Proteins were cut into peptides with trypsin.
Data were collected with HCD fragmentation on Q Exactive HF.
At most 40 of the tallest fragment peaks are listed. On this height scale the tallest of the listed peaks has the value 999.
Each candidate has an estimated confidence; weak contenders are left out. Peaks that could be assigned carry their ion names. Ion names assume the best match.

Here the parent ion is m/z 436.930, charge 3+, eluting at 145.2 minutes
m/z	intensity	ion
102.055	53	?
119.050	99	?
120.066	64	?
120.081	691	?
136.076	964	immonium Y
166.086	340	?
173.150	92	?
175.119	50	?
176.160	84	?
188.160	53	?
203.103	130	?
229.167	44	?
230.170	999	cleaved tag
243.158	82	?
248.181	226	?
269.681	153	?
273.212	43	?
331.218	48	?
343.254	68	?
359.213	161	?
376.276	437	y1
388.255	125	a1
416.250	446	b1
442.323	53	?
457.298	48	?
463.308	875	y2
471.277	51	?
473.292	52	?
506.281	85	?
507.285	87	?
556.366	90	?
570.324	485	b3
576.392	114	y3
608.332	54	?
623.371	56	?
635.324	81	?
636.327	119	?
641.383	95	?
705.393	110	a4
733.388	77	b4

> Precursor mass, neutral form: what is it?
Take the m/z, subtract 1.00728, multiply what remains by 3, and you get 1307.768 Da.

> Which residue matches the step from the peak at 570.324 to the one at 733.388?
With a residue mass of 163.063, tyrosine (Y) matches the gap of 163.064.

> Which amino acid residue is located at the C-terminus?
Lysine [K].

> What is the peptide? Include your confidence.
(tmt)-WPGYLSK(tmt)
ID confidence: highly likely, 95%

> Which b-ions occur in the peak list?
b1, b3 and b4.

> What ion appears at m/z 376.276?
Peak m/z 376.276 -> y1: the last residue (K), charge 1+.